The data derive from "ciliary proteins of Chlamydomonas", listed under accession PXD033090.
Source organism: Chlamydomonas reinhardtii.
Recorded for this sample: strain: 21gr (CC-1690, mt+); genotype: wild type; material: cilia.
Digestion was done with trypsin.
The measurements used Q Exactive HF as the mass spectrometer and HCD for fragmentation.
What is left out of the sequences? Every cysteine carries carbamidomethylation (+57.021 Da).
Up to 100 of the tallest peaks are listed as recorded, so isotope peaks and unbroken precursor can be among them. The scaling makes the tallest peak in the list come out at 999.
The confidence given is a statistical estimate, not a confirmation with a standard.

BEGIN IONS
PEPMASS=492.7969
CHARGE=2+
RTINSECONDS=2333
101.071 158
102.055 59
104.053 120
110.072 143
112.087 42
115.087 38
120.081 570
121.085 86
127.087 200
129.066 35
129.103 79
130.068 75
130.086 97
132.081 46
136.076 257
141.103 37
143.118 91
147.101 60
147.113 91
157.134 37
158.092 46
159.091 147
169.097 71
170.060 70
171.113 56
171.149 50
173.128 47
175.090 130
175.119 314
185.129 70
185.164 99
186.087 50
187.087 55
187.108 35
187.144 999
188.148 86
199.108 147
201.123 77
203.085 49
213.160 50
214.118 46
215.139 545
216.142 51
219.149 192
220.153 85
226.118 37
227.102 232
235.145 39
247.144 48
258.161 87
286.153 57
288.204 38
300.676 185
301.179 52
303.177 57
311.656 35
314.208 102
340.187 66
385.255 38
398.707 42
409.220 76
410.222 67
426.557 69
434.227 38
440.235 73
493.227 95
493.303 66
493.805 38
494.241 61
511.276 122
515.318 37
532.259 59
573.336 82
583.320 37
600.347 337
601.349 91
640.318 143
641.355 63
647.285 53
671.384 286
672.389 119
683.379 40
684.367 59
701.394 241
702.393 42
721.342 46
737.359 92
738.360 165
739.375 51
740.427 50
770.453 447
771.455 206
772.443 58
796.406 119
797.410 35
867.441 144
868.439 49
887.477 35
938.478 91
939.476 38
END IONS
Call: TLVAPQSIR (confidence 99%)
Monoisotopic mass: 983.5764 Da; Error: +2.9 ppm; Matched intensity: 38%; Protein match: Cyclic nucleotide-binding domain-containing protein (CHLRE_01g069837v5, A0A2K3E8I9); Organism: Chlamydomonas reinhardtii; Measured neutral mass: 983.579 Da
Peak annotations:
175.12  y1
288.20  y2
600.35  y5
300.68  y5++
671.38  y6
770.45  y7
215.14  b2
314.21  b3
158.09  y1-NH3
583.32  y5-NH3
187.14  a2
101.07  imm(Q)
112.09  imm(R-NH3)
188.15  a2 M+1
216.14  b2 M+1
301.18  y5++ M+1
601.35  y5 M+1
672.39  y6 M+1
771.46  y7 M+1